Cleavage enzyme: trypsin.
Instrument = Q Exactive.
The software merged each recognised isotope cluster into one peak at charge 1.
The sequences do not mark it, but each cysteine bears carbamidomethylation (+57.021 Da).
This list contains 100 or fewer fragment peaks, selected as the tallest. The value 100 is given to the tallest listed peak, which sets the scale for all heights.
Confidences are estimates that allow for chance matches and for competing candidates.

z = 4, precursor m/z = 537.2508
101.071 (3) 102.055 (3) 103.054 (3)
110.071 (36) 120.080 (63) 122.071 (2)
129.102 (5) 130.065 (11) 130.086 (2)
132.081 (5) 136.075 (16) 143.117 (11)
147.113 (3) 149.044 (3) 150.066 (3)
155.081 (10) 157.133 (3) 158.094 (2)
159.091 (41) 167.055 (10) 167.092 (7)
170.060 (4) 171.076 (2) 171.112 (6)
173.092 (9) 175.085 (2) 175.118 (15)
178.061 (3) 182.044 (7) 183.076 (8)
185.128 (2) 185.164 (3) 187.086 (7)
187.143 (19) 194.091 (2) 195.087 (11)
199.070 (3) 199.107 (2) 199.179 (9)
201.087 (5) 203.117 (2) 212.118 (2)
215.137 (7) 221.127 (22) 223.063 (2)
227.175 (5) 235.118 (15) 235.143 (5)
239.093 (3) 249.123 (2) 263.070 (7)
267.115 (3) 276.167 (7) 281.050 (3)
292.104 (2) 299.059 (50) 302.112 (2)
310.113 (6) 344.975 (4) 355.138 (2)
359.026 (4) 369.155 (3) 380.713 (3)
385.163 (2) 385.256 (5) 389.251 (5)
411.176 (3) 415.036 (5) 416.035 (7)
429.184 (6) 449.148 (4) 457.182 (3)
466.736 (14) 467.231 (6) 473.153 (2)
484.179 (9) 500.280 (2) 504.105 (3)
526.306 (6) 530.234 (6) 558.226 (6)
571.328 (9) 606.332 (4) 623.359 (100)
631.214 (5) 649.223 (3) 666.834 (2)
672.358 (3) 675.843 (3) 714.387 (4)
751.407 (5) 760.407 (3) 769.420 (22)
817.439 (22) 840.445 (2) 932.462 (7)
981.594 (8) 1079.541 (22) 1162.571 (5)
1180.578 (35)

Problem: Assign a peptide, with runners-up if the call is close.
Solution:
1. EAWDM[Oxidation]FGITFDGHPHLTR (0.99)

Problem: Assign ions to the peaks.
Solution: {"y1 +R": 175.118, "y2 +T": 276.167, "y3 +L": 389.251, "y4 +H": 526.306, "y5 +P": 623.359, "y6 +H": 760.407, "y6^2": 380.713, "y7 +G": 817.439, "y8 +D": 932.462, "y8^2": 466.736, "y9 +F": 1079.541, "y10 +T": 1180.578, "y12^2 +GI": 675.843, "b2 +EA": 201.087, "b5 +WDM[Oxidation]": 649.223, "y1-17": 158.094, "y5-17": 606.332, "y10-18": 1162.571, "y12-18^2": 666.834, "b2-18": 183.076, "b3-18": 369.155, "b4-18": 484.179, "b5-18": 631.214, "a1": 102.055, "a2": 173.092, "GI-28 internal": 143.117, "GH-28 internal": 167.092, "GI internal": 171.112, "IT-28 internal": 187.143, "GH internal": 195.087, "IT internal": 215.137, "TF-28 internal": 221.127, "HP internal": 235.118, "TF internal": 249.123, "DM[Oxidation] internal": 263.070, "WD internal": 302.112, "DGH internal": 310.113, "WDM[Oxidation] internal": 449.148, "FDGH internal": 457.182, "imm(H)": 110.071, "imm(F)": 120.080, "imm(W)": 159.091}